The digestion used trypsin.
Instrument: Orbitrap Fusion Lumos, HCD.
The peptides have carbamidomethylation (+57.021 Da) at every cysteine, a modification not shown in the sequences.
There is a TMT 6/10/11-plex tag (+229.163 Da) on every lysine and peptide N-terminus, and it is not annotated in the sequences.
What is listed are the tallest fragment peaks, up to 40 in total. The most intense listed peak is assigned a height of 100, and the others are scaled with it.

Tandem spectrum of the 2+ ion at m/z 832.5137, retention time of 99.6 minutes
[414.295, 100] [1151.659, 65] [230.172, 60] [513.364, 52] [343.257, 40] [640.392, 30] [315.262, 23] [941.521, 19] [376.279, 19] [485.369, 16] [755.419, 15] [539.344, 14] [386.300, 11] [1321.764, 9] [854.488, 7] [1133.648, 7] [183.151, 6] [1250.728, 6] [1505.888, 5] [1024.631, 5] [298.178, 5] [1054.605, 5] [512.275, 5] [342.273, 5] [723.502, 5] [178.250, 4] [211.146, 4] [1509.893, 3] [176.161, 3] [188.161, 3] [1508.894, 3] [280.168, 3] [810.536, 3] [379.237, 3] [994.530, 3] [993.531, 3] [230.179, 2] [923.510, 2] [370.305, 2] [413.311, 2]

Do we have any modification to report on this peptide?
No modifications to list.

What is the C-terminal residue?
K (lysine).

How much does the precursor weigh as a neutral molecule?
1663.013 Da, the result of (m/z minus 1.00728) times 2.

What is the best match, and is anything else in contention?
1. IAVPISVDTYK [confident]

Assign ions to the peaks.
y1 (376.28) | y2 (539.34) | y3 (640.39) | y4 (755.42) | y5 (854.49) | y6 (941.52) | y7 (1054.61) | y8 (1151.66) | y9 (1250.73) | y10 (1321.76) | b1 (343.26) | b2 (414.30) | b3 (513.36) | b5 (723.50) | b6 (810.54) | b8 (1024.63) | y6-H2O (923.51) | y8-H2O (1133.65) | a1 (315.26) | a2 (386.30) | a3 (485.37) | internal PI-CO (183.15) | internal PI (211.15) | internal PIS-H2O (280.17) | internal PIS (298.18) | internal PISVD (512.28) | intact tag (230.17)

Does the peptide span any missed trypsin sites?
The peptide contains none.

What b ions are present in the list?
b1, b2, b3, b5, b6 and b8.

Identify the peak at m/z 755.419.
The ion at m/z 755.419 is y4, corresponding to the last 4 residues (DTYK), charge 1+.